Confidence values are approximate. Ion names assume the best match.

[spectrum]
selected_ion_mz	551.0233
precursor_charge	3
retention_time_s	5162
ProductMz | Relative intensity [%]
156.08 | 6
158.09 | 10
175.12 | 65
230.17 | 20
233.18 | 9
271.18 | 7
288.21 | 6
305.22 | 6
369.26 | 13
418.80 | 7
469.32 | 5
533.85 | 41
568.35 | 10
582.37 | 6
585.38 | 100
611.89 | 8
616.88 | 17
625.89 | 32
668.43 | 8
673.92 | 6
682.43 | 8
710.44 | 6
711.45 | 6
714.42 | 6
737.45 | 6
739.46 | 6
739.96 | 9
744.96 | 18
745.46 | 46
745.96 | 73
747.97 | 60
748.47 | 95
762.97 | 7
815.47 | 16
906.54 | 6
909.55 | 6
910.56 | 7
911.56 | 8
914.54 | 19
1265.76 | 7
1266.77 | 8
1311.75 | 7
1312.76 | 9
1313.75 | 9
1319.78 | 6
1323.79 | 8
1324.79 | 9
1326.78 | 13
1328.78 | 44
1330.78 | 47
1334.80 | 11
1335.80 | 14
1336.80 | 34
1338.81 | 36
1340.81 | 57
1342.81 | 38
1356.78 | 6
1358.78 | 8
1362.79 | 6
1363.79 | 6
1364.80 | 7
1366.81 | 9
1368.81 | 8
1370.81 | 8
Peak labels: 175.12 (y1+ +R) | 288.21 (y2+ +L) | 585.38 (y5+ +PSI) | 714.42 (y6+ +E) | 815.47 (y7+ +T) | 914.54 (y8+ +V) | 369.26 (b1++ +[+304.2071]-K[+304.2071]) | 418.80 (b2++ +V) | 469.32 (b3++ +T) | 533.85 (b4++ +E) | 582.37 (b5++ +P) | 625.89 (b6++ +S) | 682.43 (b7++ +I) | 158.09 (y1-NH3+) | 271.18 (y2-NH3+) | 568.35 (y5-NH3+) | 616.88 (b6-H2O++) | 305.22 (tag ion)
Best hit: [+304.2071]-K[+304.2071]VTEPSILR
Probability correct: 99%
Close rivals: none in contention
Calculated monoisotopic mass: 1650.0325 Da
Matched intensity: 31%
Protein match: Kinesin-like protein KIF1A (Kif1a, P33173)
Residues: 571-579

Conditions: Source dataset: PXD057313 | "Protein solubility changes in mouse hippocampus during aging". Species of origin: Mus musculus. Recorded for this sample: run type: fraction series; material: hippocampus; fraction: 9. Protease used: trypsin. The peptide ions were fragmented by HCD; the mass spectrometer was Orbitrap Exploris 480.